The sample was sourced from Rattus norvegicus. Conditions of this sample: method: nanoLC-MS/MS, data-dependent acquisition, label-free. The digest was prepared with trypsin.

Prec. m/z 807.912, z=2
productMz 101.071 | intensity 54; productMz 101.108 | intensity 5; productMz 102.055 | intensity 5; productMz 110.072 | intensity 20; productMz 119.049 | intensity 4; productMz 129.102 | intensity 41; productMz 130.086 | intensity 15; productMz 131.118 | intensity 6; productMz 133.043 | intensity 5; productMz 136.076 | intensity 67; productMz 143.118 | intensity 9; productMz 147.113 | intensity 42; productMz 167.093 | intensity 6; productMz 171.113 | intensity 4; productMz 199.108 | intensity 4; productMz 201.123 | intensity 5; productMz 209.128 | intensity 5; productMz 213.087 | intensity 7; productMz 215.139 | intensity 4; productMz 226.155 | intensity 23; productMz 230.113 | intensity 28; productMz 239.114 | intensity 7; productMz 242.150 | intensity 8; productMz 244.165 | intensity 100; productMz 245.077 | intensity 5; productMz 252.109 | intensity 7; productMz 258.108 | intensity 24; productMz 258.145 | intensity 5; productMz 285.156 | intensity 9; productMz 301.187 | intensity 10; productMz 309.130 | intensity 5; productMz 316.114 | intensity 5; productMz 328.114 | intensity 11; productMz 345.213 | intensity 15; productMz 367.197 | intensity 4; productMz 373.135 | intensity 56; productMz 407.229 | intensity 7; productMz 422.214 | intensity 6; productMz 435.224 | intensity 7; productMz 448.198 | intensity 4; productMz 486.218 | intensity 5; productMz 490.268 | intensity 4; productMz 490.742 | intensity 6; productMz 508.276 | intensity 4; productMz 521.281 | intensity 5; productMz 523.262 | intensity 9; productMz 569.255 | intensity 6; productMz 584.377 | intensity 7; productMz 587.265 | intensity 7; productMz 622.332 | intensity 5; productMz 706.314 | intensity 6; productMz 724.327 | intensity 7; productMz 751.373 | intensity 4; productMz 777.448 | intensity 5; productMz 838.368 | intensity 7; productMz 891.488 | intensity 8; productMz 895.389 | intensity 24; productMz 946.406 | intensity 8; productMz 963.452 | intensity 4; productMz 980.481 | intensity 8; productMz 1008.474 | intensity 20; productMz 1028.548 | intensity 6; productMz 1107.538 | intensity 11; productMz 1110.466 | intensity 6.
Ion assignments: 147.113 (y(1) +K), 244.165 (y(2) +P), 345.213 (y(3) +T), 508.276 (y(4) +Y), 777.448 (y(7) +GIV), 891.488 (y(8) +N), 1028.548 (y(9) +H), 258.108 (b(2) +[+57.0215]-AE), 373.135 (b(3) +D), 486.218 (b(4) +I), 587.265 (b(5) +T), 724.327 (b(6) +H), 838.368 (b(7) +N), 895.389 (b(8) +G), 448.198 (b(8)++), 1008.474 (b(9) +I), 1107.538 (b(10) +V), 129.102 (y(1)-H2O), 130.086 (y(1)-NH3), 226.155 (y(2)-H2O), 490.268 (y(4)-H2O), 569.255 (b(5)-H2O), 706.314 (b(6)-H2O), 101.071 (a(1)), 230.113 (a(2)), 980.481 (a(9)), 143.118 (GI-CO internal), 171.113 (GI internal), 199.108 (TP internal), 215.139 (IT internal), 239.114 (TH internal), 245.077 (ED internal), 252.109 (HN internal), 285.156 (NGI internal), 309.130 (HNG internal), 422.214 (HNGI internal), 101.108 (immonium K), 102.055 (immonium E), 110.072 (immonium H), 136.076 (immonium Y)
Call: [+57.0215]-AEDITHNGIVYTPK
Match probability: 0.70
Observed mass: 1613.809 Da